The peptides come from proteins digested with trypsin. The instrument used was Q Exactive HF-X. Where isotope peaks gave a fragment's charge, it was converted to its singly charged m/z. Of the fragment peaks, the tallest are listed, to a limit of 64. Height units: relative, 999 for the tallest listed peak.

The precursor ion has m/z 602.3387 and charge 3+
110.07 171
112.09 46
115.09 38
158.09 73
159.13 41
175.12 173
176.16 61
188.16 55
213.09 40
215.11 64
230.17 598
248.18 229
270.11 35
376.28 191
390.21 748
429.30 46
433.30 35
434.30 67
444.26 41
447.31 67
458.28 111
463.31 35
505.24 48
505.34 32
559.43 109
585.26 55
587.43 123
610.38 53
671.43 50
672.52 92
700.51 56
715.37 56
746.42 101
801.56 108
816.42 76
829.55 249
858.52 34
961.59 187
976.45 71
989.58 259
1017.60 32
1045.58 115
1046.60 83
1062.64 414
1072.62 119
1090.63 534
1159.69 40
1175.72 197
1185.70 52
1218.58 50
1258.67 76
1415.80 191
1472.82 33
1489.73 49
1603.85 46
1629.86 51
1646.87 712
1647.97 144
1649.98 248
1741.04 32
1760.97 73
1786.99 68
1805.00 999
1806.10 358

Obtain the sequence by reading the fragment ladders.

The precursor ion at m/z 602.3387 carries charge 3+, so its neutral mass is 1803.994 Da.

Stepping through the y ions from the C-terminus, beginning from water plus a proton (19.018):
y1 175.12: +156.10 = R
y? 390.21: +215.09 = a gap that may be N + T, or Q + S (this step gives no order)
y? 505.24: +115.03 = D
y? 715.37: +210.13 = a gap that may be L/I + P (this step gives no order)
y? 816.42: +101.05 = T
y? 976.45: +160.03 = C(+57.02)
y? 1218.58: +242.13 = a gap that may be E + L/I (this step gives no order)
From: last y ion; to: whole peptide (MH+); difference: 586.42 = K(+229.16) with the terminal +229.16

Reading from the N-terminal end, the b series starts at a proton (1.007):
b1 587.43: +586.42 = K(+229.16) with the terminal +229.16
b2 700.51: +113.08 = L/I
b3 829.55: +129.04 = E
b4 989.58: +160.03 = C(+57.02)
b5 1090.63: +101.05 = T
b? 1415.80: +325.17 = a gap of unknown composition
b? 1472.82: +57.02 = G
MH+ less water exceeds the last b ion by 314.17, corresponding to a gap of unknown composition

b 1472.82 plus y 175.12 differs from the neutral mass plus two protons by 158.07 = a gap that may be A + S, or G + T (this step gives no order)

The steps fix [+229.1629]-K[+229.1629]LEC[+57.0215]T<210.13>DG<158.07>R, where a mass stands for residues that they leave open. Mass does not tell L from I, so L stands for either.

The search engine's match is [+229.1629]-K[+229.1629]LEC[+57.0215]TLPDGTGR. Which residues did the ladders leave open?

Gap 210.13 -> LP (210.137)
Gap 158.07 -> TG (158.069)
Calculated mass 1803.992 Da; observed 1803.994 Da.

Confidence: very high, 99%
Assigned peaks: 1805.00 parent, 390.21 y4, 230.17 whole tag, 1090.63 b5, 1062.64 a5, 989.58 b4, 829.55 b3, 1415.80 b8, 961.59 a4, 175.12 y1, 587.43 b1, 1072.62 b5-H2O, 559.43 a1, 801.56 a3, 672.52 a2, 816.42 y8, 158.09 y1-NH3, 976.45 y9, 215.11 y2-NH3, 700.51 b2, 715.37 y7, 585.26 y6-NH3, 1185.70 b6-H2O, 1218.58 y11, 505.24 y5, 112.09 immonium R-NH3, 270.11 PDG internal, 1472.82 b9